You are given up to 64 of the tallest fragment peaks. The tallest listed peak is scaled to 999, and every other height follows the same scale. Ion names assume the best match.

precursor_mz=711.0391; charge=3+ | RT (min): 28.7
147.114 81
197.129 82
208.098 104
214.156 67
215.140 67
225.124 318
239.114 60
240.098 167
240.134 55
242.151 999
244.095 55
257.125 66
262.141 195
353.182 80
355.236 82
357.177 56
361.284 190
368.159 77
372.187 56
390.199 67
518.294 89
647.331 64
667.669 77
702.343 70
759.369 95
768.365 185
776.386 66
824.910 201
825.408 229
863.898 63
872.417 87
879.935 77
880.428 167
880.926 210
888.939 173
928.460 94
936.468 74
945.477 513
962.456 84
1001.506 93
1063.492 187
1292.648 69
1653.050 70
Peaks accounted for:
- y1+ +K, 147.114
- y2+ +N(deam), 262.141
- y3+ +Q, 390.199
- y4+ +K, 518.294
- y5+ +E, 647.331
- y6+ +E, 776.386
- y8+ +DA, 962.456
- y9+ +T, 1063.492
- y11+ +TK, 1292.648
- y13++ +DQ, 768.365
- y14++ +L, 824.910
- y15++ +Q, 888.939
- y16++ +L, 945.477
- b2+ +LQ, 242.151
- b3+ +L, 355.236
- y3-H2O+, 372.187
- y12-NH3++, 702.343
- y13-H2O++, 759.369
- y15-H2O++, 879.935
- y15-NH3++, 880.428
- y16-H2O++, 936.468
- b2-NH3+, 225.124
- a2+, 214.156
- int DQ, 244.095
- int QLD, 357.177
- y14++ iso1, 825.408
- y15-NH3++ iso1, 880.926
Putative peptide: LQLQLDQTKTDAEEKQN(deam)K (very strong)
Mods: deamidation on N17
Molecular formula: C89H151N25O35
Monoisotopic mass: 2130.0804 Da
Cleavages seen: 13 of 17
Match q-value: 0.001
Species: Dictyostelium discoideum
Observed mass: 2130.095 Da
Residues the ladder does not order: L1-Q2, D6-Q7, T8-K9, D11-A12

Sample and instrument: Origin (species): Dictyostelium discoideum. Digested with trypsin. The instrument in this experiment was Q Exactive; ions were fragmented by HCD.